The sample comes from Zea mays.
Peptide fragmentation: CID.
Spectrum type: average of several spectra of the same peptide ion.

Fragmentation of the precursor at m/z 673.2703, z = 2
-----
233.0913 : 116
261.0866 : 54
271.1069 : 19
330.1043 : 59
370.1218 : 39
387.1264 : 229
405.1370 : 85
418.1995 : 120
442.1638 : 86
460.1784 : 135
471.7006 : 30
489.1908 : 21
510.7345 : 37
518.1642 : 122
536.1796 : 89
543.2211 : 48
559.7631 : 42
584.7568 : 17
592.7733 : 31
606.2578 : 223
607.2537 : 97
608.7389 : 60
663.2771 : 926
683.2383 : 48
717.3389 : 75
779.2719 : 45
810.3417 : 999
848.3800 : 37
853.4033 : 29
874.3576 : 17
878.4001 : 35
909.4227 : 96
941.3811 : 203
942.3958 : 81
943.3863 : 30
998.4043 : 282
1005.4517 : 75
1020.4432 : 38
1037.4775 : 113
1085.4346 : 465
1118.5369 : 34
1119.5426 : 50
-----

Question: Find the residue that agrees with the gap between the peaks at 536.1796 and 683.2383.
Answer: The spacing of 147.0587 matches phenylalanine (F), whose residue mass is 147.0684.

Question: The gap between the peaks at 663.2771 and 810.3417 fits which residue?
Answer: The residue mass of phenylalanine (F) is 147.0684, which matches the gap of 147.0646.

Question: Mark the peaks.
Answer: y4 = 418.1995; y6 +GM = 606.2578; y7 +G = 663.2771; y8 +F = 810.3417; y9 +M = 941.3811; y10 +G = 998.4043; y11 +S = 1085.4346; y11++ = 543.2211; y12++ +M = 608.7389; b2 +EM = 261.0866; b4 +SG = 405.1370; b5 +M = 536.1796; b6 +F = 683.2383; b3-H2O = 330.1043; b4-H2O = 387.1264; b5-H2O = 518.1642; b8-H2O = 779.2719; a2 = 233.0913; y6 isotope = 607.2537; y9 isotope = 942.3958; y9 2nd isotope = 943.3863

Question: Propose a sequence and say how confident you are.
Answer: EMSGMFGGMGGER
Est. probability: 0.99

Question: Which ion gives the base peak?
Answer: Assignment for m/z 810.3417: y8, i.e. the last 8 residues (FGGMGGER), charge 1+.

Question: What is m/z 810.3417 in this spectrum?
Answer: m/z 810.3417: y8, the last 8 residues (FGGMGGER), charge 1+.

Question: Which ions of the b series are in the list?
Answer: b2, b4, b5 and b6.

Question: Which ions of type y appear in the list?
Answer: y4, y6, y7, y8, y9, y10, y11 and y12.